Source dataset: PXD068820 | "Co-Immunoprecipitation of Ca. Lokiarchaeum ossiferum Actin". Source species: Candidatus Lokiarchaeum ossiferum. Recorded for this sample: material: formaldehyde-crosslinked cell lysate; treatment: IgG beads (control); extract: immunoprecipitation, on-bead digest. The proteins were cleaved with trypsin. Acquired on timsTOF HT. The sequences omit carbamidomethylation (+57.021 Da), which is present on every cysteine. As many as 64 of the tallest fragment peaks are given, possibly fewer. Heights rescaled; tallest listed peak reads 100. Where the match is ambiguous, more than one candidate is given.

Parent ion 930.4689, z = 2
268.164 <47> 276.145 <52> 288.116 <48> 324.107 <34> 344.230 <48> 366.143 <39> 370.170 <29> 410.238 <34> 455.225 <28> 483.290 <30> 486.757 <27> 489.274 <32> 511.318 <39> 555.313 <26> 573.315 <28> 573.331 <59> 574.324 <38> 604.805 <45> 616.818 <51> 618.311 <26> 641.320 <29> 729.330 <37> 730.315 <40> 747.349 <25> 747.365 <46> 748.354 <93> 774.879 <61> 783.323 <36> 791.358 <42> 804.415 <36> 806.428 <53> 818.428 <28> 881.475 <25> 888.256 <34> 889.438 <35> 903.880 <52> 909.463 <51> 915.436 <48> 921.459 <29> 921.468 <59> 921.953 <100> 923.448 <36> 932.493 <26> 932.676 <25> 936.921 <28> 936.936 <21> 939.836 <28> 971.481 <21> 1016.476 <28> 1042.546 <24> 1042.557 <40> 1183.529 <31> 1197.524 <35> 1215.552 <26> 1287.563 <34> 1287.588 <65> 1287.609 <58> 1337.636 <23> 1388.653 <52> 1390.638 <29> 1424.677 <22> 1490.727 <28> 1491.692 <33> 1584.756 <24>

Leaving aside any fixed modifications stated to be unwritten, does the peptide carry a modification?
No modification to report.

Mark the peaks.
y4 489.274, y5 +E 618.311, y6 +E 747.349, y8 +AA 889.438, y12 1287.609, y13 +T 1388.653, b5 573.331, b10 1042.546, b15 1584.756, y6-H2O 729.330, y6-NH3 730.315, b5-H2O 555.313, p-H2O^2 921.459, p-NH3^2 921.953

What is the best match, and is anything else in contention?
KIETTPTEAAAEENVEK 99%

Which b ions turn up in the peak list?
b5, b10 and b15.

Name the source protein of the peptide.
Methionine aminopeptidase (NEF87_004454, A0ABY6I018), residues 7 to 23.

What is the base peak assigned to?
The identity of the m/z 921.953 peak is p-NH3^2: the whole peptide after loss of ammonia.

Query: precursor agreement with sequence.
A theoretical m/z of 930.4653 puts the error at +3.9 ppm.